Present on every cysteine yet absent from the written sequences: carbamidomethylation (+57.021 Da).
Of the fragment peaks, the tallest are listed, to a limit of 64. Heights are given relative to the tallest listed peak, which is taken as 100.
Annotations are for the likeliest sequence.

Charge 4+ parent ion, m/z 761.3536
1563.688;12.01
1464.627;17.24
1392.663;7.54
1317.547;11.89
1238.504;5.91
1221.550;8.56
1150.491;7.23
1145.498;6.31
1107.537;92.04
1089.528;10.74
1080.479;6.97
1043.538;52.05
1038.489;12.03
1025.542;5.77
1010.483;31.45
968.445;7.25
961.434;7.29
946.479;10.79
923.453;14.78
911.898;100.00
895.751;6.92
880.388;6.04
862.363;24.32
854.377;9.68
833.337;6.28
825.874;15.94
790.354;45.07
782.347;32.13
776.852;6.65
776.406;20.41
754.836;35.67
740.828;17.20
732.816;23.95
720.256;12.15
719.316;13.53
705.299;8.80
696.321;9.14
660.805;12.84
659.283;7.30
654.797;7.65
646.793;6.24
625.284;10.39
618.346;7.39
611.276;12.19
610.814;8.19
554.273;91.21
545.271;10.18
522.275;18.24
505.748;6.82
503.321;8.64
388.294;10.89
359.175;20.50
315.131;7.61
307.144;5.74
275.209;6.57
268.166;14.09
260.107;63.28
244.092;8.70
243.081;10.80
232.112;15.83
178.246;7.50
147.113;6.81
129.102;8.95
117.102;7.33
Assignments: y_1 +K (147.113) | y_2 +K (275.209) | y_3 +L (388.294) | y_4 +D (503.321) | y_5 +D (618.346) | y_8 +M(ox)SA (923.453) | y_9 +S (1010.483) | y_9 2+ (505.748) | y_10 +P (1107.537) | y_10 2+ (554.273) | y_11 2+ +I (610.814) | y_13 +GD (1392.663) | b_2 +VC (260.107) | b_3 +V (359.175) | b_9 (1080.479) | b_11 2+ +LD (654.797) | b_12 2+ +E (719.316) | b_13 2+ +A (754.836) | b_14 2+ +A (790.354) | b_15 2+ +A (825.874) | b_16 2+ +G (854.377) | b_17 2+ +D (911.898) | b_18 2+ +I (968.445) | y_1-H2O (129.102) | y_10-CH4SO (1043.538) | y_10-H2O (1089.528) | y_10-CH4SO 2+ (522.275) | y_10-H2O 2+ (545.271) | a_2 (232.112) | internal DQ (244.092) | internal AAGD (315.131)
Peptide: VCVFGDQHHLDEAAAGDIPSM(ox)SADDLKK
Reliability: 0.99
Alternatives: -
Calculated monoisotopic mass: 3041.3859 Da
Mass error: -0.2 ppm
Matched intensity: 67%
Backbone bonds with an ion: 18 of 27

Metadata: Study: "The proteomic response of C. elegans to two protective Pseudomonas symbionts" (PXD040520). The material is from Caenorhabditis elegans. The enzyme used for digestion was trypsin. Setup: Orbitrap Fusion Lumos, HCD.